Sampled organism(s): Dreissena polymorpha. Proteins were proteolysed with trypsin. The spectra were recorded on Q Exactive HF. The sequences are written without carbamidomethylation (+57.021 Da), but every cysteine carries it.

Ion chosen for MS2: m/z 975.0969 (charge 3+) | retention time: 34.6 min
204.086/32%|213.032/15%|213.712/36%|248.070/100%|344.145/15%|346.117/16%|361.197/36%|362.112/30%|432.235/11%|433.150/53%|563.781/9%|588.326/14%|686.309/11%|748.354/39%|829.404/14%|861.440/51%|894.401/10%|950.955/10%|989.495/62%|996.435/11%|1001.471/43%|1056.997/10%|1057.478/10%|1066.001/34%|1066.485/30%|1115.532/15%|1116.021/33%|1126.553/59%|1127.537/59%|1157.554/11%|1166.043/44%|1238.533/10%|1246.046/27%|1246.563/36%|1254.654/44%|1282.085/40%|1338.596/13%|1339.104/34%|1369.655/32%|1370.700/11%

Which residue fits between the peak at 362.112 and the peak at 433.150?
The residue mass of alanine (A) is 71.037, which matches the gap of 71.038.

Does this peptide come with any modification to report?
No, none.

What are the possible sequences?
SCNACTVETNECKDKHQLCGVWAR - 99%

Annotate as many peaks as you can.
248.070 is b2, 346.117 is internal CNA, 362.112 is b3, 432.235 is y3, 433.150 is b4, 563.781 is y9(2+), 588.326 is y5, 748.354 is y6, 829.404 is y13(2+), 861.440 is y7, 950.955 is y15(2+), 989.495 is y8, 1001.471 is y16(2+), 1056.997 is y17-18(2+), 1057.478 is y17-17(2+), 1066.001 is y17(2+), 1115.532 is y18(2+), 1126.553 is y9, 1157.554 is y19-17(2+), 1166.043 is y19(2+), 1246.046 is y20(2+), 1254.654 is y10, 1338.596 is y22(2+), 1339.104 is y22(2+)+i, 1369.655 is y11

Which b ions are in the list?
b2, b3 and b4.

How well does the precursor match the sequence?
The error is +2.0 ppm, given a calculated m/z of 975.0949.